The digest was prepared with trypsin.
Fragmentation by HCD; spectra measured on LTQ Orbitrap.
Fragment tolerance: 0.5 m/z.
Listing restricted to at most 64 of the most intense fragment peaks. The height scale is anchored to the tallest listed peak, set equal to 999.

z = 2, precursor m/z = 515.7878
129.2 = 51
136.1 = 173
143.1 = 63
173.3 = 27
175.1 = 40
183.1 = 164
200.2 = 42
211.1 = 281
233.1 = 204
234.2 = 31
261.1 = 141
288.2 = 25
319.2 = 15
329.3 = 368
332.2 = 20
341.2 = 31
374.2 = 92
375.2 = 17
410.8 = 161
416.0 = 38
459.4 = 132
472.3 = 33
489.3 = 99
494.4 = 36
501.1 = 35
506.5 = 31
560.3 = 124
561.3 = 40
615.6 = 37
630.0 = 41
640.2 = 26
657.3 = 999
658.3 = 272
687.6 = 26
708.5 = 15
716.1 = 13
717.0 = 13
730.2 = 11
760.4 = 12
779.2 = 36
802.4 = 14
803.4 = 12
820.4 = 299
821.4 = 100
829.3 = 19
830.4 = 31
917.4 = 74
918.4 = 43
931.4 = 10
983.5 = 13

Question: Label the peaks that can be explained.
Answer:
- y1, 175.1
- y3, 319.2
- y5, 489.3
- y6, 560.3
- y7, 657.3
- y7++, 329.3
- y8, 820.4
- y8++, 410.8
- y9, 917.4
- y9++, 459.4
- b2, 211.1
- b3, 374.2
- y5-NH3, 472.3
- y8-H2O, 802.4
- a2, 183.1
- imm Y, 136.1
- b3 isotope, 375.2
- y6 isotope, 561.3
- y7 isotope, 658.3
- y8 isotope, 821.4
- y9 isotope, 918.4

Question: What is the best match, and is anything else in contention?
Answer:
#1 LPYPAGLSGR: firm